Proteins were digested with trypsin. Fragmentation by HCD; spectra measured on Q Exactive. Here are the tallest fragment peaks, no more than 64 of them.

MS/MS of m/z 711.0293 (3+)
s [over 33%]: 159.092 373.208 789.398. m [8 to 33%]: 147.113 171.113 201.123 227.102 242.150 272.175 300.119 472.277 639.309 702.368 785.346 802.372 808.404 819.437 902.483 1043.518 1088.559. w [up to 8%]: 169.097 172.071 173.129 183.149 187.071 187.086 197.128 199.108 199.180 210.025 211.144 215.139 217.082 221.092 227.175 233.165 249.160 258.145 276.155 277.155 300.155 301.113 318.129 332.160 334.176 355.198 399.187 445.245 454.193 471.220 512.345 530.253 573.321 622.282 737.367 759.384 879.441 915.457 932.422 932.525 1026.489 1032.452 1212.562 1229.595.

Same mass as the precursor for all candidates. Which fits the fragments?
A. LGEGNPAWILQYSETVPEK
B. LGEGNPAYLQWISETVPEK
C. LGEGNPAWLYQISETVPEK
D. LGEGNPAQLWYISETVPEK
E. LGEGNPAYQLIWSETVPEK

Answer: B
Looking at matched b and y ions, we get 11 for A, 17 for B, 13 for C, 13 for D and 14 for E.

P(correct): 99%
Peak labels: {"y_1": 147.113, "Imm-W": 159.092, "internal-PA": 169.097, "b_2": 171.113, "internal-GN": 172.071, "internal-IS-CO": 173.129, "internal-GE": 187.071, "internal-VP": 197.128, "internal-PE-CO": 199.108, "internal-IS": 201.123, "internal-SE": 217.082, "internal-PE": 227.102, "internal-LQ": 242.150, "internal-YL-CO": 249.160, "y_2-H2O": 258.145, "y_2": 276.155, "internal-YL": 277.155, "internal-SET-H2O": 300.119, "b_3": 300.155, "internal-EGN": 301.113, "internal-SET": 318.129, "internal-PAY": 332.160, "y_3-H2O": 355.198, "y_3": 373.208, "internal-PAYL": 445.245, "b_5-NH3": 454.193, "b_5": 471.220, "y_4": 472.277, "y_5": 573.321, "b_7-NH3": 622.282, "b_7": 639.309, "y_6": 702.368, "internal-PAYLQW": 759.384, "b_8-NH3": 785.346, "y_7": 789.398, "b_8": 802.372, "y_15-NH3^2+": 879.441, "y_8": 902.483, "b_9": 915.457, "b_10-NH3": 1026.489, "b_10": 1043.518, "y_9": 1088.559, "b_11-NH3": 1212.562, "b_11": 1229.595}